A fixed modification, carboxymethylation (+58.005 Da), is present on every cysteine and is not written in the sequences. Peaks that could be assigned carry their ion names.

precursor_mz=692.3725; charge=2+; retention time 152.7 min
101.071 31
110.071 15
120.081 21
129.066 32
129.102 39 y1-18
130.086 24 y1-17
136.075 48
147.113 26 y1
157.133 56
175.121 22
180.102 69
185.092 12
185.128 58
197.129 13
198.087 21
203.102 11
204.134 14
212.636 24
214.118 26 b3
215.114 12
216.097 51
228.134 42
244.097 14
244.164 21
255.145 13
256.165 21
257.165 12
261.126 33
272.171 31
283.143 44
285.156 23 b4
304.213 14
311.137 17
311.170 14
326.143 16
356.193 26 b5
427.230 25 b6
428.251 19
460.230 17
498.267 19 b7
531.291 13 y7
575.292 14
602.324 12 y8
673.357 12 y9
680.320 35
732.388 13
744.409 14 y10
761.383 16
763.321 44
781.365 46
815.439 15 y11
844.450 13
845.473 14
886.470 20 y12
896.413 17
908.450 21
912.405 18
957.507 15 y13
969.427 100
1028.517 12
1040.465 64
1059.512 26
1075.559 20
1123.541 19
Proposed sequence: AAAAAAAAAAAAGAGAGAK, 99%
Elemental formula: C57H98N20O20; Calculated monoisotopic mass: 1382.7266 Da; Explained intensity: 19%; Cleavages seen: 11 of 18; Source protein: Solute carrier family 12 member 2 (SLC12A2, A0A8I3WUF6); Organism: Callithrix jacchus; Precursor neutral mass: 1382.730 Da
Likely also present: IM(ox)NTFSVM(ox)PSPK [z=2] - y2 244.164, b2 261.126, y4 428.251, y7 761.383, y8 908.450, y10 1123.541

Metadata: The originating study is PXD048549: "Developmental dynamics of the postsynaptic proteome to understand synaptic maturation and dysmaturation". The study's record names Callithrix jacchus and Mus musculus. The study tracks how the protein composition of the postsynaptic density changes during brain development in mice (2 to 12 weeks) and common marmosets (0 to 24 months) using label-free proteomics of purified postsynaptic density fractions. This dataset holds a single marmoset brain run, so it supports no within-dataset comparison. Postsynaptic density purified by differential and sucrose gradient centrifugation; reduction, carboxymethylation, desalting, trypsin digestion; nano-LC C18 250 min gradient on Q Exactive HF-X, positive mode, top-10 data-dependent acquisition, label-free quantification. The digest was prepared with trypsin. MS2 spectra: HCD, acquired on Q Exactive HF-X.